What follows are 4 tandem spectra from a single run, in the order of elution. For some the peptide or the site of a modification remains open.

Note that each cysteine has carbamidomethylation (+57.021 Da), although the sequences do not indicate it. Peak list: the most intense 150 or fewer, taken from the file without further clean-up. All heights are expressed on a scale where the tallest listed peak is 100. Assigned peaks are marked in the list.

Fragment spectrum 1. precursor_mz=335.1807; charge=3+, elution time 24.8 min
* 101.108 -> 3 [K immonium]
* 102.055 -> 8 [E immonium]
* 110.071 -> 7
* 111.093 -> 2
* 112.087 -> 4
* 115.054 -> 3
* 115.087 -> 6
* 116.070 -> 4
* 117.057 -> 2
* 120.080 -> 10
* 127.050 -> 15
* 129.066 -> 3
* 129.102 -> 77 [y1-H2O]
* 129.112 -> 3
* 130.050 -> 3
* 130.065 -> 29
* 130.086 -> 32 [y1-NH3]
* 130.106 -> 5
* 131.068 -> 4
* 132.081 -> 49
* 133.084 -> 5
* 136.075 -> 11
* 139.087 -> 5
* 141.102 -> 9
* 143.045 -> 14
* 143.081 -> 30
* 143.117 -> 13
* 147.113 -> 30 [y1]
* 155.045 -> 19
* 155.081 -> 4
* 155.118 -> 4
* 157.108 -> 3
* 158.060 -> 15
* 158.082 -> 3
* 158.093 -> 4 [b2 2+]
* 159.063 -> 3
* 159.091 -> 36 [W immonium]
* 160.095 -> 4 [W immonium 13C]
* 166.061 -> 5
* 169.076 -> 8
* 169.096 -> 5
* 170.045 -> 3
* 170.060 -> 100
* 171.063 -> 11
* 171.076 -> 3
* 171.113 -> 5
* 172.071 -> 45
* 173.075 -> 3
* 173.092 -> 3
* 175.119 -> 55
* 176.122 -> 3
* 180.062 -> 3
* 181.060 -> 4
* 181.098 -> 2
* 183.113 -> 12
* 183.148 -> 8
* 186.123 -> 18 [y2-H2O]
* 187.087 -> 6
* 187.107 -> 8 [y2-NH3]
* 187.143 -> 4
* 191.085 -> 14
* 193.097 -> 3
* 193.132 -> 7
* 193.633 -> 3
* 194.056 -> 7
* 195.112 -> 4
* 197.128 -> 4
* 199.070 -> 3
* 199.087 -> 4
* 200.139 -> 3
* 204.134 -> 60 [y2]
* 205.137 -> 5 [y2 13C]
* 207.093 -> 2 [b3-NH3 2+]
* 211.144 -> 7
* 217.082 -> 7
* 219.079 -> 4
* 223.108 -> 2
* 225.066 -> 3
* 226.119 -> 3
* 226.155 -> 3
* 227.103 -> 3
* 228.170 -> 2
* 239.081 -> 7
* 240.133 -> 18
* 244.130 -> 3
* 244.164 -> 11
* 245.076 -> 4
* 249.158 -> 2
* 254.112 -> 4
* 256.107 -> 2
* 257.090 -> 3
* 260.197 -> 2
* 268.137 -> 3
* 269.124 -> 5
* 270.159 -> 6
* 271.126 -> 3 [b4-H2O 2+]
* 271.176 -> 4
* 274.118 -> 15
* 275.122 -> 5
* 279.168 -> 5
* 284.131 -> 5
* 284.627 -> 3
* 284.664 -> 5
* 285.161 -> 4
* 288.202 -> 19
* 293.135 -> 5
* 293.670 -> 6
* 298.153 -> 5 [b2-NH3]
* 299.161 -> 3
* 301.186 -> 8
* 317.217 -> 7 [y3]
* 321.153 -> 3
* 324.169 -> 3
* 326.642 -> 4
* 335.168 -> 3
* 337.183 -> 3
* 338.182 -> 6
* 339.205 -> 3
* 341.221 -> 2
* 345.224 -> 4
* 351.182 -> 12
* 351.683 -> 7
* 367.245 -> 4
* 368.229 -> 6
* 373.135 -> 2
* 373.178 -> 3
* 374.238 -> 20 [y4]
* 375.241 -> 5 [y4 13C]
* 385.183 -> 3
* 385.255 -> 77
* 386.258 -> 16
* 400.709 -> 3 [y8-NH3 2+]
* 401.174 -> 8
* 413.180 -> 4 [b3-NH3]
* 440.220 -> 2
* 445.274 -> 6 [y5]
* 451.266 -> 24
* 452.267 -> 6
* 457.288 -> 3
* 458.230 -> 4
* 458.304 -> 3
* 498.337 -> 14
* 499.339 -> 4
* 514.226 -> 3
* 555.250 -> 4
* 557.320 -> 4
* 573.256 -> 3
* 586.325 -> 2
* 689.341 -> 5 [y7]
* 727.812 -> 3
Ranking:
#1 WKDEAGLGK (0.90)
Modified residues: none
Bonds covered: 6 of 8
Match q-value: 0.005

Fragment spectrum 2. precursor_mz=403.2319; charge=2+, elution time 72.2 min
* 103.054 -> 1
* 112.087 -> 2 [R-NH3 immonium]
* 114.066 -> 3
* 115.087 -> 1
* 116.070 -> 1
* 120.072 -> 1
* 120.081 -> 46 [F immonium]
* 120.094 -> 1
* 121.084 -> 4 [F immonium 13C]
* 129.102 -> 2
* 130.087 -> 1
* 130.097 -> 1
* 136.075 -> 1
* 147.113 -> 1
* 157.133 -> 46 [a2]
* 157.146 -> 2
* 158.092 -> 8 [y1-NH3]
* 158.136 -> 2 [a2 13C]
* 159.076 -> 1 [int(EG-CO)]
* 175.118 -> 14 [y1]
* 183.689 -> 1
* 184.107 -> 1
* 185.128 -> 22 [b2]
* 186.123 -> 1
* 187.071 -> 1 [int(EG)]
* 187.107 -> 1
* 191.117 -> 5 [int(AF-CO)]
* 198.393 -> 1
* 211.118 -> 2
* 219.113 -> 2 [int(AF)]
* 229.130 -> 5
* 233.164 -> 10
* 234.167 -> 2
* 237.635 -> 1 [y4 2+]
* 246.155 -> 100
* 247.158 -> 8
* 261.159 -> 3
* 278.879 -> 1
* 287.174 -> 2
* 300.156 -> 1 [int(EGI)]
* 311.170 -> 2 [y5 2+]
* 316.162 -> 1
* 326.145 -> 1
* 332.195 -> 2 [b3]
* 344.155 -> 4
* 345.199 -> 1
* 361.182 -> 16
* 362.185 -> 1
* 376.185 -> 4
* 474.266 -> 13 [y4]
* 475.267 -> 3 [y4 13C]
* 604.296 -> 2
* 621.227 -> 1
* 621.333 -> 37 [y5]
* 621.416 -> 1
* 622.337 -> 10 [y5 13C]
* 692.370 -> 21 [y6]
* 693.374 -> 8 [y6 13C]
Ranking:
#1 IAFEGIR (0.45)

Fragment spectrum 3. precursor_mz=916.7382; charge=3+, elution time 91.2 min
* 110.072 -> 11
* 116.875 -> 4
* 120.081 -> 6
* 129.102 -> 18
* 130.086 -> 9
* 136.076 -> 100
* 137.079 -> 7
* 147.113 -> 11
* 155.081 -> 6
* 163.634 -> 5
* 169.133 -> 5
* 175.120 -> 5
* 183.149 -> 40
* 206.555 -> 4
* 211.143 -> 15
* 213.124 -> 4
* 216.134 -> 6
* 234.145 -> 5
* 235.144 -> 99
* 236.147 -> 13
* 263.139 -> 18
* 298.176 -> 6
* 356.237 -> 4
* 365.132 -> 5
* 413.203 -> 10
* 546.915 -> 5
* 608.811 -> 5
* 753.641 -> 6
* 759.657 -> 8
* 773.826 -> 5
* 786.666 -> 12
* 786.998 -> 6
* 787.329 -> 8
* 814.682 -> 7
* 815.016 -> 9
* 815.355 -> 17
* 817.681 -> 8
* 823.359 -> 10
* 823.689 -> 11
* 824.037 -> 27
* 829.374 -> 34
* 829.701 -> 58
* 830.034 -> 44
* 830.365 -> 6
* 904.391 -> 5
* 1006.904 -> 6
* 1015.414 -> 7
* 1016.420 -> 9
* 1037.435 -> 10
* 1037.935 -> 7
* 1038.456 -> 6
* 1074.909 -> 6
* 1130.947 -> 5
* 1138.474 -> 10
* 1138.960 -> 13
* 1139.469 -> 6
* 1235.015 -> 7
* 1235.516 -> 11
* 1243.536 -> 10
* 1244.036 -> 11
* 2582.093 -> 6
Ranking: no reliable match

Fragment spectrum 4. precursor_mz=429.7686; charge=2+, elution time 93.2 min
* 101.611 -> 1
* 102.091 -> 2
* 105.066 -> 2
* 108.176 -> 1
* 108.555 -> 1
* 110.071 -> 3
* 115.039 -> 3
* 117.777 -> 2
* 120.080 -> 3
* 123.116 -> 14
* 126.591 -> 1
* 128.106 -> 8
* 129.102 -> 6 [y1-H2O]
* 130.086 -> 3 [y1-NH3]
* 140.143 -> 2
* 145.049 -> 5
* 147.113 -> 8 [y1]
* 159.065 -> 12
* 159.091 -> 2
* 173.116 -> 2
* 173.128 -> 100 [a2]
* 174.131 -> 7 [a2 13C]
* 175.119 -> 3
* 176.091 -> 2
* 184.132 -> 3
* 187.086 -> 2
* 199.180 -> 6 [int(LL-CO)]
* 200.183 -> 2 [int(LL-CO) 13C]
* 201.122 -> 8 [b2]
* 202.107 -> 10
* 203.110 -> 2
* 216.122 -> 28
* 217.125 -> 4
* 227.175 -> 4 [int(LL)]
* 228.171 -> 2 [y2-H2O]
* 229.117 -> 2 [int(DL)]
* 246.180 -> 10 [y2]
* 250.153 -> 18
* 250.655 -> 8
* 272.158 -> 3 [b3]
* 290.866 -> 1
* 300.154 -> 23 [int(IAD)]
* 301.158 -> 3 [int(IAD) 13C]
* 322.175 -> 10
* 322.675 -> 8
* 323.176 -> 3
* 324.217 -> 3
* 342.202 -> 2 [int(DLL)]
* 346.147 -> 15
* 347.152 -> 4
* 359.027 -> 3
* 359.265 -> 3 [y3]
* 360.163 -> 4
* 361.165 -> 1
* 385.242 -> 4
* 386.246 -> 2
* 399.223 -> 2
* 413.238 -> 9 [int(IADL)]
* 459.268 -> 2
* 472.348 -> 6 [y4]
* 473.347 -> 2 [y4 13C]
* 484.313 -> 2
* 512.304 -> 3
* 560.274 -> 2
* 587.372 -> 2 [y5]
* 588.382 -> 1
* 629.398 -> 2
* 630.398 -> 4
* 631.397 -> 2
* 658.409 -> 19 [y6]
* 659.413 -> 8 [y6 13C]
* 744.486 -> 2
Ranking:
#1 SIADLLVK (0.95)
Modified residues: none
Bonds covered: 6 of 7
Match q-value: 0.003

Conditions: Digestion was done with trypsin. Instrument: Q Exactive; fragmentation: HCD.